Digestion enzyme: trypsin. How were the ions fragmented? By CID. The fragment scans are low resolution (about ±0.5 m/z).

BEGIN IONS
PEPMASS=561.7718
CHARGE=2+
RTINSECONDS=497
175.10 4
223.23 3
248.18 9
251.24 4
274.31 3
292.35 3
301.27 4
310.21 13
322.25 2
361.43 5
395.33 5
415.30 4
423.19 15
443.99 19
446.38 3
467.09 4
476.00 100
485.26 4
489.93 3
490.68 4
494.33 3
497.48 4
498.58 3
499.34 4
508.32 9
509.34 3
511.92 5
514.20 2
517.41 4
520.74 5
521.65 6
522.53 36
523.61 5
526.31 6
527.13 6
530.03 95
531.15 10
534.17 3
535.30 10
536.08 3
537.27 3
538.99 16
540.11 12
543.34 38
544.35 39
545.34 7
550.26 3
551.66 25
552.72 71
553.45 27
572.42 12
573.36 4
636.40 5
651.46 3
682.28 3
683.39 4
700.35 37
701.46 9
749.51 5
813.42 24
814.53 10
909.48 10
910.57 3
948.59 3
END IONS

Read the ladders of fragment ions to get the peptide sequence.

The 2+ precursor ion, m/z 561.7718, has neutral mass 1121.529 Da.

With water plus a proton (19.018) as the starting point, the y ladder from the C-terminus reads:
y1 175.10: +156.08 = R
y2 322.25: +147.15 = a gap consistent with F, or M(+15.99)
y3 485.26: +163.01 = Y
y4 572.42: +87.16 = S
y5 700.35: +127.93 = K/Q
y6 813.42: +113.07 = L/I
Last y ion to MH+: 309.12 = an unassigned stretch

With a proton (1.007) as the starting point, the b ladder from the N-terminus reads:
b(n) 310.21: +309.20 = an unassigned stretch
b(n) 423.19: +112.98 = L/I
b(n) 948.59: +525.40 = an unassigned stretch
Going from the last b ion to the whole peptide (MH+ minus water): 155.94 = R

Result: [gap 309.20]L(K/Q)SY[gap 147.15]R, incomplete where a mass is shown. Mass does not tell L from I, so L stands for either.

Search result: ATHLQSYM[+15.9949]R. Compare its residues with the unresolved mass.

309.20 Da is ATH, whose residues add up to 309.144.
147.15 Da is M[+15.9949], whose residues add up to 147.035.
The peptide's calculated mass is 1121.529 Da.

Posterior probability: 0.99
Fragment assignments: [(175.10, "y1"), (322.25, "y2"), (485.26, "y3"), (572.42, "y4"), (700.35, "y5"), (813.42, "y6"), (476.00, "y7²⁺"), (310.21, "b3"), (423.19, "b4"), (948.59, "b8"), (682.28, "y5-H2O"), (683.39, "y5-NH3"), (552.72, "precursor-H2O²⁺"), (573.36, "y4 isotope"), (701.46, "y5 isotope"), (814.53, "y6 isotope")]